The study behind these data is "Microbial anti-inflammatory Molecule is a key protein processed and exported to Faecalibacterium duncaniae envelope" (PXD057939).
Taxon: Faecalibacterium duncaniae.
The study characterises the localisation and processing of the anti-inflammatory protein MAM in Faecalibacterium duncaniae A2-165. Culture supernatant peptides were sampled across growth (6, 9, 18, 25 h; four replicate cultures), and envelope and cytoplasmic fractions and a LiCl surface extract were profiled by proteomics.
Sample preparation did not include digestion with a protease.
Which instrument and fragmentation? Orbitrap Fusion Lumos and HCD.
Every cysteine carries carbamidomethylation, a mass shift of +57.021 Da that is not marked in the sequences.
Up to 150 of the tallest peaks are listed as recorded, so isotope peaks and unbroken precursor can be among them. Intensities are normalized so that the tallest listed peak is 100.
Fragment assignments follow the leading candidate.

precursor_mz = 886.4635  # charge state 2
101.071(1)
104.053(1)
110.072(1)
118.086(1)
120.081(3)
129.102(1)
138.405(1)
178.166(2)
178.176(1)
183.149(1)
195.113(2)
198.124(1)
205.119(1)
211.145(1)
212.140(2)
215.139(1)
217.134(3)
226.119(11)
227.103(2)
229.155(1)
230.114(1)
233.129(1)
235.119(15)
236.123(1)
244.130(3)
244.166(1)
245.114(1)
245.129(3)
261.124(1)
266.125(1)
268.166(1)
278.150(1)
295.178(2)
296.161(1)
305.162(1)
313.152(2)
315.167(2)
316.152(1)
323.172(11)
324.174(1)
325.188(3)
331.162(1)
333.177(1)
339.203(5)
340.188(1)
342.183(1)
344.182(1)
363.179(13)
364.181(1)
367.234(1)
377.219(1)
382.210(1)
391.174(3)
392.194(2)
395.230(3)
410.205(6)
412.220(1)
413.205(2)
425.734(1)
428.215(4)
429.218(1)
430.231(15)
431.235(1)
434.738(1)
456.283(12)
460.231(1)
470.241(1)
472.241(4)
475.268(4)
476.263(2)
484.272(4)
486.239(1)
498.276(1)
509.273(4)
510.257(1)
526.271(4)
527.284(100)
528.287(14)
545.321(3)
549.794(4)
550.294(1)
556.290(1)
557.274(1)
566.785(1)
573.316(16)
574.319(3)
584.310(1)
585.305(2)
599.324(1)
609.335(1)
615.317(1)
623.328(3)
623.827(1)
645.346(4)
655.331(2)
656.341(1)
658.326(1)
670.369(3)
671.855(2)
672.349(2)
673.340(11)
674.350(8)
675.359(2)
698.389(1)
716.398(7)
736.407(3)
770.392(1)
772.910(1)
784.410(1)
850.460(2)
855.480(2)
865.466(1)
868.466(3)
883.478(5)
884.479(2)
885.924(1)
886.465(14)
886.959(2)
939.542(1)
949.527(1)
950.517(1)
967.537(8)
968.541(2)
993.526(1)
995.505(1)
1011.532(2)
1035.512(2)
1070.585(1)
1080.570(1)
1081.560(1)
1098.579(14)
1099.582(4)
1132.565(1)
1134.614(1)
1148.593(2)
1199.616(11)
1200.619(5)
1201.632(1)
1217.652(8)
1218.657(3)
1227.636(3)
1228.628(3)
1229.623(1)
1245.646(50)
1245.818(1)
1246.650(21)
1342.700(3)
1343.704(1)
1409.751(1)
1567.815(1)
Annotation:
- y5, 527.284
- b11, 1245.646
- b11 M+1, 1246.650
- b5, 573.316
- b2, 235.119
- y4, 430.231
- b10, 1098.579
- y5 M+1, 528.287
- precursor^2, 886.465
- b3, 363.179
- QP internal, 226.119
- PPQ internal, 323.172
- y11, 1199.616
- PPTVMF internal, 673.340
- b9, 967.537
- a11, 1217.652
- PPQS internal, 410.205
- QPL internal, 339.203
- y11 M+1, 1200.619
- b10 M+1, 1099.582
- b9-H2O^2, 475.268
- PPTVM internal, 526.271
- b9^2, 484.272
- b10^2, 549.794
- y5-H2O, 509.273
- PPTV internal, 395.230
- imm F, 120.081
- b12, 1342.700
- a5, 545.321
- a11 M+1, 1218.657
- b8, 868.466
- b5 M+1, 574.319
- b11-NH3, 1228.628
- FP internal, 245.129
- b6, 670.369
- FP-CO internal, 217.134
- b11-H2O, 1227.636
- b11^2, 623.328
- b9 M+1, 968.541
- b12^2, 671.855
- PQS internal, 313.152
- PP internal, 195.113
- b8-H2O, 850.460
- HQPL internal, 476.263
- precursor^2 M+1, 886.959
- y3-H2O, 315.167
- y4-NH3, 413.205
- y5-NH3, 510.257
- y4 M+1, 431.235
- y4-H2O, 412.220
- b10^2 M+1, 550.294
- b5-NH3, 556.290
- PPT internal, 296.161
- y3, 333.177
- y2, 205.119
- y11 M+2, 1201.632
- FPPQ internal, 470.241
- b4, 460.231
- b12 M+1, 1343.704
- y1, 118.086
- b10-H2O, 1080.570
- imm M, 104.053
- a9, 939.542
- PTVM internal, 429.218
- b8-H2O^2, 425.734
- b3 M+1, 364.181
- PL-CO internal, 183.149
- b10-NH3, 1081.560
- HQ internal, 266.125
- PL internal, 211.145
- b11-NH3 M+1, 1229.623
- a10, 1070.585
- b9-H2O, 949.527
- imm Q, 101.071
- PPT-H2O internal, 278.150
- y3-NH3, 316.152
- b14^2, 784.410
- b11^2 M+1, 623.827
- b8^2, 434.738
- b9-NH3, 950.517
- imm H, 110.072
- QP-CO internal, 198.124
- b2 M+1, 236.123
- PPQ internal M+1, 324.174
- y13, 1409.751
- b14, 1567.815
- FPP internal, 342.183
Potential peptides:
1) PHQPLPPTVMFPPQSV (99%)
Modified residues: none
Formula: C83H126N20O21S
Share of listed intensity explained: 80%
Neutral mass: 1770.912 Da
Stretches of unproven order: P1-H2, P7-T8